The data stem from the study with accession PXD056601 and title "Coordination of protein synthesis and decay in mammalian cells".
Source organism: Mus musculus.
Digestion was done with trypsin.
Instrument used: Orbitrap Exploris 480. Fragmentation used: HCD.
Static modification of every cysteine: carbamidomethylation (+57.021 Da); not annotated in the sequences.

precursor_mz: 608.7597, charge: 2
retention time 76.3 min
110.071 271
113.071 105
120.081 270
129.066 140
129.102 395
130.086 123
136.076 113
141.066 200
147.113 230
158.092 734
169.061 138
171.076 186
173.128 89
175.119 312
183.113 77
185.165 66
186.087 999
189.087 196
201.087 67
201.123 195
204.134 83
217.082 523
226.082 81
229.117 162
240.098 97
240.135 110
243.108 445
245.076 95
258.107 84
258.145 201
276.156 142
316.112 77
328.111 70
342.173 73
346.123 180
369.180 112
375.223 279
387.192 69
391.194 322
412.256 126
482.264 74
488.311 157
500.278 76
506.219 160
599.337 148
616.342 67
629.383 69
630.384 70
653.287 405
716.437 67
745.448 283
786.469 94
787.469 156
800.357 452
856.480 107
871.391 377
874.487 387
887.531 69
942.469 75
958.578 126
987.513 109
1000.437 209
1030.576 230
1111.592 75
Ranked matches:
1. TDEAFFDSER - firm
PTMs: none
Monoisotopic mass: 1215.5044 Da
Precursor mass error: +0.4 ppm
Intensity explained: 35%
Bonds covered: 7 of 9
Fragment assignments: F immonium = 120.081, y1-NH3 = 158.092, y1 = 175.119, a2 = 189.087, b2 = 217.082, int DEA = 316.112, b3-H2O = 328.111, b3 = 346.123, y3 = 391.194, y4 = 506.219, y5 = 653.287, y6 = 800.357, y7 = 871.391, y8 = 1000.437